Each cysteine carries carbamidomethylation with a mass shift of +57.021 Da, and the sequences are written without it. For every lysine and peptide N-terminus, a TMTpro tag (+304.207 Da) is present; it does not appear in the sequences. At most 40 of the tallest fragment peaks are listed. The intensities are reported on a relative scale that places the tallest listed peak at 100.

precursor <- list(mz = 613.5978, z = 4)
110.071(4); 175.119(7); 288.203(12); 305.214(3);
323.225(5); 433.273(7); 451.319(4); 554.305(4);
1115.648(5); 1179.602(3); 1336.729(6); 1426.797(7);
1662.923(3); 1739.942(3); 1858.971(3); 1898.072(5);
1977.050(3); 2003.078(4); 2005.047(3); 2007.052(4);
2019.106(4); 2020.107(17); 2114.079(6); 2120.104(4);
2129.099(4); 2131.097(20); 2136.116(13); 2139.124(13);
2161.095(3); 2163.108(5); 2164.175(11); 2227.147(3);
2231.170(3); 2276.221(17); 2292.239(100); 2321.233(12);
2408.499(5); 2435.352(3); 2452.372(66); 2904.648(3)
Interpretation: QPNQPRPVDKEHELR [good]
Chemical formula: C94[13C]14H177N29[15N]4O31
Error: -0.7 ppm
Share of listed intensity explained: 19%
Backbone bonds with an ion: 6 of 14
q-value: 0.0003
Protein match: RNA binding motif protein 6 (Rbm6, A0A8I6A326)
Species: Rattus norvegicus
Order taken from the database: P2-R6, P7-D9, K10-E11, H12-E13
Fragment matches:
* 175.119 = y1
* 288.203 = y2
* 554.305 = y4
* 1115.648 = y6
* 1426.797 = y9
* 2019.106 = y14
* 433.273 = b1
* 1336.729 = b9
* 1898.072 = b11
* 2164.175 = b13
* 1662.923 = y11-NH3
* 110.071 = immonium H
* 305.214 = intact tag

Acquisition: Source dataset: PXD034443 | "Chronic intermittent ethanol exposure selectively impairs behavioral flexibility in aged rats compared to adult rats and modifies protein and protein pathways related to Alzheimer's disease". The sample material stems from Rattus norvegicus. Digestion of the proteins employed trypsin. Instrument: Q Exactive HF.